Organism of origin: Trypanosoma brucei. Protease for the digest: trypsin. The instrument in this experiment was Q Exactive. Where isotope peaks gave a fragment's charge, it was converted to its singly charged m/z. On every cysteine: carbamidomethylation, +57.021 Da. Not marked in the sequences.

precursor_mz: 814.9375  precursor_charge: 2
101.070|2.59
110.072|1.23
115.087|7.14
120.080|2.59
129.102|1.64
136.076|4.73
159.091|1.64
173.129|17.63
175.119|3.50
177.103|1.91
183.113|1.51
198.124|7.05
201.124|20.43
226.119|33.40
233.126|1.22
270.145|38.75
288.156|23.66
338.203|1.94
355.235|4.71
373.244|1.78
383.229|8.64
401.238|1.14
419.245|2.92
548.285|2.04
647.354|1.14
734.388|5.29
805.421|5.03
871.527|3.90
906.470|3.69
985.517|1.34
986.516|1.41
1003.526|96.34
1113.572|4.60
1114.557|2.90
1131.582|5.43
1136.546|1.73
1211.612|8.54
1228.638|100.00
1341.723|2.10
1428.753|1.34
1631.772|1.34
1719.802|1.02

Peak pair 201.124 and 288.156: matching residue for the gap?
Gap: 87.032 | Match: serine (S) | Residue mass: 87.032

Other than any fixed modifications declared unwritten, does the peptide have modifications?
Modifications to report: none.

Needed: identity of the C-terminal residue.
Arginine, written R.

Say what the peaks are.
y1: 175.119
y3: 419.245
y4: 548.285
y5: 647.354
y6: 734.388
y7: 805.421
y8: 906.470
y9: 1003.526
y10: 1131.582
y11: 1228.638
y12: 1341.723
y13: 1428.753
b2: 201.124
b3: 288.156
b4: 401.238
y9-H2O: 985.517
y10-H2O: 1113.572
y10-NH3: 1114.557
y11-NH3: 1211.612
b2-H2O: 183.113
b3-H2O: 270.145
b4-H2O: 383.229
a2: 173.129
a4: 373.244
int PQ-CO: 198.124
int PQ: 226.119
imm Q: 101.070
y9-H2O iso1: 986.516

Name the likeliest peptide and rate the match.
SLSLPQPTASVEMLR
Confidence in the match: 0.99

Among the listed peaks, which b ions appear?
b2, b3 and b4.